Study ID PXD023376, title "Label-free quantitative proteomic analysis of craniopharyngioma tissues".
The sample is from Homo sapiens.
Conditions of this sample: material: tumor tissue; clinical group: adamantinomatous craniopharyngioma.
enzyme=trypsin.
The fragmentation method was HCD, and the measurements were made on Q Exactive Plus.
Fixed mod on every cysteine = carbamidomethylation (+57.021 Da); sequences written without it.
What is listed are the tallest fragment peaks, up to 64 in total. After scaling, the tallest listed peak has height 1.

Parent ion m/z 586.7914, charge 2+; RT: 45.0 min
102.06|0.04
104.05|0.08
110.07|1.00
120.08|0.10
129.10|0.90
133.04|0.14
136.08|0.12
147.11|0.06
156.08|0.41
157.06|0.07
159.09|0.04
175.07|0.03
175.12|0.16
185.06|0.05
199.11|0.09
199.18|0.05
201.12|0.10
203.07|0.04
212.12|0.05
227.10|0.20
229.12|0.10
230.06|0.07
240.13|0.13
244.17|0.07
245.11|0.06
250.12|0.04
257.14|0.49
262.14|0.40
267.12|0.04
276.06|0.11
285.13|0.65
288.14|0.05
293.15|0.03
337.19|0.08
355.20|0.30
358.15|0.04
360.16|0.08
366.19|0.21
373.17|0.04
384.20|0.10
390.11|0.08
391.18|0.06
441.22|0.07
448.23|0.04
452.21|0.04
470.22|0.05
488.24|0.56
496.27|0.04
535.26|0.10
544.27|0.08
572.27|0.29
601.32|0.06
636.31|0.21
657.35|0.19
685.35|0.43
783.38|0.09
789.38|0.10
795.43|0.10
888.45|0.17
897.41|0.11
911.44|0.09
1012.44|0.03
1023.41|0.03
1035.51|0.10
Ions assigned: 262.14 y2 | 391.18 y3 | 488.24 y4 | 601.32 y5 | 789.38 y7 | 888.45 y8 | 1035.51 y9 | 285.13 b2 | 384.20 b3 | 441.22 b4 | 572.27 b5 | 685.35 b6 | 911.44 b8 | 245.11 y2-NH3 | 373.17 y3-H2O | 470.22 y4-H2O | 366.19 b3-H2O | 257.14 a2 | 544.27 a5 | 657.35 a6 | 199.11 internal-PE-CO | 227.10 internal-PE | 288.14 internal-VGM | 337.19 internal-PEK-H2O | 355.20 internal-PEK | 102.06 E immonium | 104.05 M immonium | 110.07 H immonium | 120.08 F immonium
Proposed peptides:
#1 HFVGMLPEKD, firm, 99%
Chemical formula: C53H81N13O15S
Calculated mass: 1171.5696 Da
Mass error: -1.1 ppm
Matched intensity: 62%
Backbone bonds with an ion: 8 of 9
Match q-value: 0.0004
Observed mass: 1171.568 Da
Specificity: one end was not made by the enzyme